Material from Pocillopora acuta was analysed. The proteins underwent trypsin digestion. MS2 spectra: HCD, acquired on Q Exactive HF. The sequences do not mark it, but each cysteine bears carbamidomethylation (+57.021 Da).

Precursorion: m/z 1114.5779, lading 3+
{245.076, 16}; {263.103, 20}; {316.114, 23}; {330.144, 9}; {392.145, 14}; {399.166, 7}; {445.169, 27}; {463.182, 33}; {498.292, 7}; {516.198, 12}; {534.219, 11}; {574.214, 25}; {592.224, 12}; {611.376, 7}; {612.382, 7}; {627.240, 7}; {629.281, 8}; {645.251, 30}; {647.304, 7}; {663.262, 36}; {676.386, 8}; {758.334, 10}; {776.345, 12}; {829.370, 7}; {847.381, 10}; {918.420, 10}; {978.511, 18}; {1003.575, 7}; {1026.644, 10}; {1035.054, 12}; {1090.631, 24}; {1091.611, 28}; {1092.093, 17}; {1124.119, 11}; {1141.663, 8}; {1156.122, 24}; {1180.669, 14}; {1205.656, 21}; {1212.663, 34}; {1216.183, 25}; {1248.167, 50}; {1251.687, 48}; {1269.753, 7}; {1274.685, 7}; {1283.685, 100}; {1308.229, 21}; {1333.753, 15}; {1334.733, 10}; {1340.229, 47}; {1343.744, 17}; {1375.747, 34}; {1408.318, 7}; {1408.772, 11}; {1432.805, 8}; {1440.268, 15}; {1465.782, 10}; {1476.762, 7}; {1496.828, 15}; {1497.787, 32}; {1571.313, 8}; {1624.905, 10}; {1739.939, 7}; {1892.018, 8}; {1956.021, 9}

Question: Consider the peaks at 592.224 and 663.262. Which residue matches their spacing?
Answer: The observed gap, 71.038, agrees with the residue mass of alanine (A), 71.037.

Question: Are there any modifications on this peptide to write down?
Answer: Yes; oxidation on M25.

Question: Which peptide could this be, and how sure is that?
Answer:
1) EAFDEAIAALELLSEDKYKDSTLIM(ox)QLLR, probability 99%

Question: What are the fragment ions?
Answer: y5 = 676.386, y9 = 1090.631, y10 = 1205.656, y11 = 1333.753, y12 = 1496.828, y13 = 1624.905, y14 = 1739.939, y16 = 1956.021, y16^2+ = 978.511, y17^2+ = 1035.054, y18^2+ = 1091.611, y19^2+ = 1156.122, y20^2+ = 1212.663, y21^2+ = 1248.167, y22^2+ = 1283.685, y23^2+ = 1340.229, y24^2+ = 1375.747, y25^2+ = 1440.268, y26^2+ = 1497.787, y27^2+ = 1571.313, b4 = 463.182, b5 = 592.224, b6 = 663.262, b7 = 776.345, b8 = 847.381, b9 = 918.420, y5-CH4SO = 612.382, y10-CH4SO = 1141.663, y11-CH4SO = 1269.753, y16-CH4SO = 1892.018, y19-CH4SO^2+ = 1124.119, y21-CH4SO^2+ = 1216.183, y22-CH4SO^2+ = 1251.687, y22-H2O^2+ = 1274.685, y23-CH4SO^2+ = 1308.229, y26-CH4SO^2+ = 1465.782, b3-H2O = 330.144, b4-H2O = 445.169, b5-H2O = 574.214, b6-H2O = 645.251, b7-H2O = 758.334, b8-H2O = 829.370, int. DE = 245.076, int. FD = 263.103, int. DEA = 316.114, int. FDE = 392.145

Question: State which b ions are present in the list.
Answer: b4, b5, b6, b7, b8 and b9.